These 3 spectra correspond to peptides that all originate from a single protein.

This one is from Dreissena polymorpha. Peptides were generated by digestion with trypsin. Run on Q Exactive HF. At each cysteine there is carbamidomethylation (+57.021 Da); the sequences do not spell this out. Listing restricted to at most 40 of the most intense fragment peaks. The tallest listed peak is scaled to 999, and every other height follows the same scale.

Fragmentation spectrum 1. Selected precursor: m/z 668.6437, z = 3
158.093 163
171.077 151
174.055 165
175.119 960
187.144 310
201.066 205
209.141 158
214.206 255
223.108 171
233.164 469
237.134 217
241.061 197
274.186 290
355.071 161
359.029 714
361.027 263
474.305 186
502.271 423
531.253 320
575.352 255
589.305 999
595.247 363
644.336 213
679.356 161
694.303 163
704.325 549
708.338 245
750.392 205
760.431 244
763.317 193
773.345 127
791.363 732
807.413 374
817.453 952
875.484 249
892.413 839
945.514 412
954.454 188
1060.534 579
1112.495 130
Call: FIDRFAGM[+15.9949]SATSDSGAQAR (prob. 99%)
Peak labels: 158.093 y1-NH3, 175.119 y1, 233.164 a2, 502.271 y5, 589.305 y6, 679.356 b5, 704.325 y7, 750.392 b6, 791.363 y8, 807.413 b7, 892.413 y9, 954.454 b8

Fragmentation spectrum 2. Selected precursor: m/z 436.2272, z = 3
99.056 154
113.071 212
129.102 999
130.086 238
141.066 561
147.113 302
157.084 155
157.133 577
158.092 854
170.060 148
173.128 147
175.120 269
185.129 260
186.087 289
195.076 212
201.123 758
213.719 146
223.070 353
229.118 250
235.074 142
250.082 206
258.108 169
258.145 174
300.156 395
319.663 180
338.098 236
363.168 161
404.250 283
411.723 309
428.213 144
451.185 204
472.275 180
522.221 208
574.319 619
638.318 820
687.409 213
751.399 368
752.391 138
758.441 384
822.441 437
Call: NAADIAISM[+15.9949]KEK (prob. 99%)
Peak labels: 129.102 y1-H2O, 130.086 y1-NH3, 147.113 y1, 158.092 a2, 186.087 b2, 258.108 int AAD, 258.145 y2-H2O, 300.156 int ADI, 319.663 y5 2+, 363.168 int SM[+15.9949]K, 404.250 y3, 411.723 y7 2+, 574.319 y5-CH4SO, 638.318 y5, 687.409 y6-CH4SO, 751.399 y6, 758.441 y7-CH4SO, 822.441 y7

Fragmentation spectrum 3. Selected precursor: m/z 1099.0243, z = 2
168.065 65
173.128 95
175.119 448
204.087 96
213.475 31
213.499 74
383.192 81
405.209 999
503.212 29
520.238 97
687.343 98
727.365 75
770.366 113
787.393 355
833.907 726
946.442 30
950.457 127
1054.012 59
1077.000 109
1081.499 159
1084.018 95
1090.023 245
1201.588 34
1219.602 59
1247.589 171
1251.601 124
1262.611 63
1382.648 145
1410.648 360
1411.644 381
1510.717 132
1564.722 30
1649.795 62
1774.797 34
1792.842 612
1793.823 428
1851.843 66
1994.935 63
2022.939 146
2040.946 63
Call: SIQSDRVCGLMYPGLDTER (prob. 99%)
Peak labels: 173.128 a2, 175.119 y1, 383.192 int PGLD, 405.209 y3, 503.212 y4-NH3, 520.238 y4, 687.343 b6, 770.366 y7-NH3, 787.393 y7, 833.907 y14 2+, 946.442 b8, 950.457 y8, 1081.499 y9, 1090.023 p-H2O 2+, 1247.589 b11, 1251.601 y11, 1382.648 a12, 1410.648 b12, 1411.644 y12, 1510.717 y13, 1564.722 b14, 1649.795 y14-NH3, 1792.842 b16, 1851.843 y16-NH3, 1994.935 a18, 2022.939 b18

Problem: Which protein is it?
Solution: C3/C5 convertase (DPMN_149684, A0A9D4J5J2).

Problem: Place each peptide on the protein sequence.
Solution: NAADIAISMKEK (150-161), FIDRFAGMSATSDSGAQAR (162-180), SIQSDRVCGLMYPGLDTER (577-595).

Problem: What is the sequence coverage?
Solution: The covered part amounts to 50 of 741 residues (7%).